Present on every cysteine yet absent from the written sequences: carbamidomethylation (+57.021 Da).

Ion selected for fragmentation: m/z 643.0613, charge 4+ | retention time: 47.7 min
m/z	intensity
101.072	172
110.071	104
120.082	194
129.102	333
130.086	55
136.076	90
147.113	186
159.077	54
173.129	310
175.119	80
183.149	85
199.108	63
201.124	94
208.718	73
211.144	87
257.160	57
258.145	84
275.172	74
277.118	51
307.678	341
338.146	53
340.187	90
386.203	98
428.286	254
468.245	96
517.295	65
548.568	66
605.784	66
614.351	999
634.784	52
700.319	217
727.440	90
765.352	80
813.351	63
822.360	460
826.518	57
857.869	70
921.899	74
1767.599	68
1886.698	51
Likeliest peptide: TPEEMKHSQSMIEDAQLPLEQK [probable]
Modified residues: none
Precursor mass error: -1.5 ppm
Share of listed intensity explained: 72%
Bonds covered: 9 of 21
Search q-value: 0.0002
Species: Homo sapiens
Assigned peaks: 101.07 is Q immonium | 110.07 is H immonium | 129.10 is y1-H2O | 130.09 is y1-NH3 | 147.11 is y1 | 183.15 is internal-LP-CO | 199.11 is b2 | 211.14 is internal-LP | 257.16 is y2-H2O | 258.15 is y2-NH3 | 275.17 is y2 | 307.68 is y5²⁺ | 340.19 is internal-PLE | 386.20 is y3-H2O | 468.25 is internal-PLEQ | 517.30 is y4 | 548.57 is b14³⁺ | 614.35 is y5 | 634.78 is b11-H2O²⁺ | 700.32 is b12²⁺ | 727.44 is y6 | 813.35 is b14-H2O²⁺ | 822.36 is b14²⁺ | 857.87 is b15²⁺ | 921.90 is b16²⁺

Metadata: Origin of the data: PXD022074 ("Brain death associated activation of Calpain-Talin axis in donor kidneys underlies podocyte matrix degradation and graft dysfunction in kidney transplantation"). Organism: Homo sapiens. Experimental condition: run type: fraction series; material: kidney cortex biopsy, pooled; fraction: gel slice 05. Digestion enzyme: trypsin. Analysis was carried out on Q Exactive HF.